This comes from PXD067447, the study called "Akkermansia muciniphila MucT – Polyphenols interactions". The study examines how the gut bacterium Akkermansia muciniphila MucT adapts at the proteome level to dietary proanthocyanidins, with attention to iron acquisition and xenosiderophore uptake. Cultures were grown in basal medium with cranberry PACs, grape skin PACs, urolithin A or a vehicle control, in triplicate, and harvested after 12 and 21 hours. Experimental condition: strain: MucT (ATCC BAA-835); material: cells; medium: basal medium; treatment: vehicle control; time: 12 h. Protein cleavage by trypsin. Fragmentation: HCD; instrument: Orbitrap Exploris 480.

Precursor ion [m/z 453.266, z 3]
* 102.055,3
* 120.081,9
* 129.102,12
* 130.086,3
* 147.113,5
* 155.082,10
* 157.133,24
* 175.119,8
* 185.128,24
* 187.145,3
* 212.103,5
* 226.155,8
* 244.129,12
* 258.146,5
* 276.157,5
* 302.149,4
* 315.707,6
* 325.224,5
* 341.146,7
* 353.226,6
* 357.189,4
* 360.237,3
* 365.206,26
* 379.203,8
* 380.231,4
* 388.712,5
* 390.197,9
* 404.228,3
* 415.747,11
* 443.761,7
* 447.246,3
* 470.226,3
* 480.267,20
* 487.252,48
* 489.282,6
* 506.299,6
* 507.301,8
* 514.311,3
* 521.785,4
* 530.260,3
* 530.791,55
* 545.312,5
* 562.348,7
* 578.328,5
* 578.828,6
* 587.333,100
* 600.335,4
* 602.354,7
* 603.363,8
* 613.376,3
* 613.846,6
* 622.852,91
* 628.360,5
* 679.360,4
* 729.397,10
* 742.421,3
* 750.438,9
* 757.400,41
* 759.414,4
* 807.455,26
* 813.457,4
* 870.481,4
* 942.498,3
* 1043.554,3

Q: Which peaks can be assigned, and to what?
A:
175.12: y1
315.71: y5^2
380.23: y6^2
415.75: y7^2
480.27: y8^2
530.79: y9^2
587.33: y10^2
622.85: y11^2
185.13: b2
514.31: y4-17
613.38: y5-17
742.42: y6-17
813.46: y7-17
942.50: y8-17
1043.55: y9-17
521.79: y9-18^2
578.33: y10-18^2
613.85: y11-18^2
157.13: a2
102.06: immonium E
578.83: y10-18^2 13C

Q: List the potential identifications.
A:
1) IALTEAEVSLRR | very high

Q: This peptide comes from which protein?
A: HlyD family efflux transporter periplasmic adaptor subunit (Amuc_0694, B2UPZ6), residues 243 to 254.

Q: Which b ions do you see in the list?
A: b2.